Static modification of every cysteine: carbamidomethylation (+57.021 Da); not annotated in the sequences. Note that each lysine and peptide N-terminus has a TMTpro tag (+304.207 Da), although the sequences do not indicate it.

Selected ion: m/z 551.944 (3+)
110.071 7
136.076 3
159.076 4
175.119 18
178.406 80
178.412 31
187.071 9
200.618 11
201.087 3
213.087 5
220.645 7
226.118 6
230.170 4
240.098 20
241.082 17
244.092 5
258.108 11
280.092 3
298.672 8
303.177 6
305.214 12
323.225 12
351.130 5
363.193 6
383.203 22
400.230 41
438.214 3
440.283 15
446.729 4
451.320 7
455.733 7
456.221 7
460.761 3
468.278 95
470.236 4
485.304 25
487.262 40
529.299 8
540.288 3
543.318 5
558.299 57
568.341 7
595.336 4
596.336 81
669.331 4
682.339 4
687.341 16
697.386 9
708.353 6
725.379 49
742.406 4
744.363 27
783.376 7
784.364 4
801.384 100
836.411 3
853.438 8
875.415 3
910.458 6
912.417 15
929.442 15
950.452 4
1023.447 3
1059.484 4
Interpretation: YQEQGGEASPQR
Estimated confidence: 99%
Modifications: only the fixed ones
Molecular formula: C63[13C]7H109N19[15N]2O25
Explained intensity: 73%
Bond coverage: 11 of 11
Species: Homo sapiens
Measured neutral mass: 1652.810 Da
What each peak is:
110.071 7 ?
136.076 3 immonium Y
159.076 4 internal-AS
175.119 18 y1
178.406 80 ?
178.412 31 ?
187.071 9 internal-GE
200.618 11 y3²⁺
201.087 3 internal-EA
213.087 5 ?
220.645 7 ?
226.118 6 internal-PQ
230.170 4 ?
240.098 20 internal-QE-H2O
241.082 17 ?
244.092 5 internal-GGE
258.108 11 internal-QE
280.092 3 ?
298.672 8 ?
303.177 6 y2
305.214 12 whole tag
323.225 12 ?
351.130 5 ?
363.193 6 ?
383.203 22 y3-NH3
400.230 41 y3
438.214 3 ?
440.283 15 a1
446.729 4 ?
451.320 7 ?
455.733 7 ?
456.221 7 y9-H2O²⁺
460.761 3 ?
468.278 95 b1
470.236 4 y4-NH3
485.304 25 ?
487.262 40 y4
529.299 8 ?
540.288 3 y5-H2O
543.318 5 ?
558.299 57 y5
568.341 7 a2
595.336 4 ?
596.336 81 b2
669.331 4 y6-H2O
682.339 4 ?
687.341 16 y6
697.386 9 a3
708.353 6 b3-NH3
725.379 49 b3
742.406 4 ?
744.363 27 y7
783.376 7 y8-H2O
784.364 4 y8-NH3
801.384 100 y8
836.411 3 b4-NH3
853.438 8 b4
875.415 3 ?
910.458 6 b5
912.417 15 y9-NH3
929.442 15 y9
950.452 4 b6-NH3
1023.447 3 ?
1059.484 4 ?

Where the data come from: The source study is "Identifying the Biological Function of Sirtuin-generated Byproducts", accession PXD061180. The sample comes from Homo sapiens. Conditions of this sample: strain: HCT116; material: cell lysate; extract: soluble fraction after 48-58 °C heat gradient; multiplexed treatments: water control, O-acetyl-ADP-ribose, ADP-ribose, nicotinamide, NAD, AMP (1 mM each). The protease here was trypsin. Instrument and fragmentation method: Orbitrap Fusion Lumos, HCD.